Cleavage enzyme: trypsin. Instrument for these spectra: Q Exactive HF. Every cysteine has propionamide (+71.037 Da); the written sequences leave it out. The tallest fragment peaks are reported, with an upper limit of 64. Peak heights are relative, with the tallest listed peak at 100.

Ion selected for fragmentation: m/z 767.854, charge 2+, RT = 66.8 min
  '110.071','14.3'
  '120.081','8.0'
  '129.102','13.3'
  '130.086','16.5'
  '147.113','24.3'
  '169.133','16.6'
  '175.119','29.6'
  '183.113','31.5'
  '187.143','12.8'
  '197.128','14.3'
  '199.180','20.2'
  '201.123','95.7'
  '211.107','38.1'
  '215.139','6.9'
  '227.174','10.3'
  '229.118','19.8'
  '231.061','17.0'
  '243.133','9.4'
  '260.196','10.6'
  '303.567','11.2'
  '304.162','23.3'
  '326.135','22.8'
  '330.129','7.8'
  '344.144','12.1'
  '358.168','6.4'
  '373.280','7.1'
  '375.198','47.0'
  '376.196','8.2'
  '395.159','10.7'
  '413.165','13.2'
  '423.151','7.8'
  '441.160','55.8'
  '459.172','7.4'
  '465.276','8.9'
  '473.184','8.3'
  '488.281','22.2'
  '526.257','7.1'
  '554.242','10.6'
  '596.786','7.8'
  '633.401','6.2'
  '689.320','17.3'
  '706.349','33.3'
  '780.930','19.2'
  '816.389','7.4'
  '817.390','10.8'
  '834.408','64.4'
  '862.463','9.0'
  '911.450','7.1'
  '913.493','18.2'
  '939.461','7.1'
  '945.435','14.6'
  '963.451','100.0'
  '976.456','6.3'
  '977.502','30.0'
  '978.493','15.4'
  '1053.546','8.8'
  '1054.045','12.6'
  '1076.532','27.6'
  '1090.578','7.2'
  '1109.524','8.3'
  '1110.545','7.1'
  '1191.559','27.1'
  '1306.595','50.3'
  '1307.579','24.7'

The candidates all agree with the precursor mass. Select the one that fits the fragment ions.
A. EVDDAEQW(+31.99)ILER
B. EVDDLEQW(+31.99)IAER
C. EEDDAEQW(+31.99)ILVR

B. Ion types: b and y; matched: 8 for A, 13 for B and 1 for C.

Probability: 90%
What each peak is:
175.119,y1
304.162,y2
375.198,y3
488.281,y4
706.349,y5
834.408,y6
963.451,y7
1076.532,y8
1191.559,y9
1306.595,y10
229.118,b2
344.144,b3
459.172,b4
358.168,y3-NH3
689.320,y5-NH3
816.389,y6-H2O
817.390,y6-NH3
945.435,y7-H2O
211.107,b2-H2O
326.135,b3-H2O
441.160,b4-H2O
554.242,b5-H2O
201.123,a2
215.139,int. LE-CO
231.061,int. DD
243.133,int. LE
330.129,int. VDD
473.184,int. DDLE